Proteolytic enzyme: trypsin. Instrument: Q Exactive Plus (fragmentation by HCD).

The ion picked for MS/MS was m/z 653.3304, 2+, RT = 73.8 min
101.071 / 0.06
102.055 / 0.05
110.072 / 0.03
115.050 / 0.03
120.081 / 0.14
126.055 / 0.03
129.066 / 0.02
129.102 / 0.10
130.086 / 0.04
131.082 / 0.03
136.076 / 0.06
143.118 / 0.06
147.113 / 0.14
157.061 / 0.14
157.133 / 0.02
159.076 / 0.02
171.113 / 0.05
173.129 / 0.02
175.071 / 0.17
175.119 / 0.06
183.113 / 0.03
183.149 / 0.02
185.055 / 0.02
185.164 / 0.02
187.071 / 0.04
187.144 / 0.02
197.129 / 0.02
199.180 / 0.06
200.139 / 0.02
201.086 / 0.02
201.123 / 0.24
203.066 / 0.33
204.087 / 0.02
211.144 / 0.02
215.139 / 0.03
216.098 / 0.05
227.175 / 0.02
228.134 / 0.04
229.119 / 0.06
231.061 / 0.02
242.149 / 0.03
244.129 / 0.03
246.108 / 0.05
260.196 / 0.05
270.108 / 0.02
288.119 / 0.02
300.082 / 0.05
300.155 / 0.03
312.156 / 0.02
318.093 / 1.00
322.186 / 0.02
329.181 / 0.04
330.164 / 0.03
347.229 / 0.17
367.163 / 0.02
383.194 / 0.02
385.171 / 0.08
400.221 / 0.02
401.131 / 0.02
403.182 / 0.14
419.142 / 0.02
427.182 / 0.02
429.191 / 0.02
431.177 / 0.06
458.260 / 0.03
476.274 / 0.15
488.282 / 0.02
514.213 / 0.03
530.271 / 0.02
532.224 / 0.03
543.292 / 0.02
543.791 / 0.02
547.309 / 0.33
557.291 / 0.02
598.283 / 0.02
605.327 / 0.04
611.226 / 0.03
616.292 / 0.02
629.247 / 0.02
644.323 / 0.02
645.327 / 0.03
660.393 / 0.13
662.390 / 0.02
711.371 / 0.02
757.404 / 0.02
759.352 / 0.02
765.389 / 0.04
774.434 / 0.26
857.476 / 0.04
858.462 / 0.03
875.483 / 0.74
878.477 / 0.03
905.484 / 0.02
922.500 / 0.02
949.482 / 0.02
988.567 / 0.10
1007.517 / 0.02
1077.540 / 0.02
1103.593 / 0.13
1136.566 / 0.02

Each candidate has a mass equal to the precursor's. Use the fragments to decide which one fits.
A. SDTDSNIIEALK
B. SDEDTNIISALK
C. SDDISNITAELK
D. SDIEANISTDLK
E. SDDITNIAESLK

Which one? E, SDDITNIAESLK. Series b and y, matched ions: 5 for A, 4 for B, 8 for C, 5 for D and 15 for E.

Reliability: 99%
Assigned peaks: 147.113 is y1+, 260.196 is y2+, 347.229 is y3+, 476.274 is y4+, 547.309 is y5+, 660.393 is y6+, 774.434 is y7+, 875.483 is y8+, 988.567 is y9+, 1103.593 is y10+, 203.066 is b2+, 318.093 is b3+, 431.177 is b4+, 532.224 is b5+, 759.352 is b7+, 129.102 is y1-H2O+, 130.086 is y1-NH3+, 458.260 is y4-H2O+, 322.186 is y6-NH3++, 757.404 is y7-NH3+, 857.476 is y8-H2O+, 858.462 is y8-NH3+, 543.292 is y10-H2O++, 543.791 is y10-NH3++, 185.055 is b2-H2O+, 300.082 is b3-H2O+, 514.213 is b5-H2O+, 629.247 is b6-NH3+, 175.071 is a2+, 403.182 is a4+, 644.323 is precursor-H2O++, 173.129 is int SL-CO, 183.113 is int SL-H2O, 187.144 is int IT-CO, 197.129 is int IT-H2O, 200.139 is int NI-CO, 201.086 is int AE, 201.123 is int SL, 215.139 is int IT, 216.098 is int TN, 228.134 is int NI, 229.119 is int DI, 231.061 is int DD, 270.108 is int AES-H2O, 288.119 is int AES, 312.156 is int DIT-H2O, 329.181 is int ITN, 330.164 is int DIT, 400.221 is int TNIA, 102.055 is imm(E)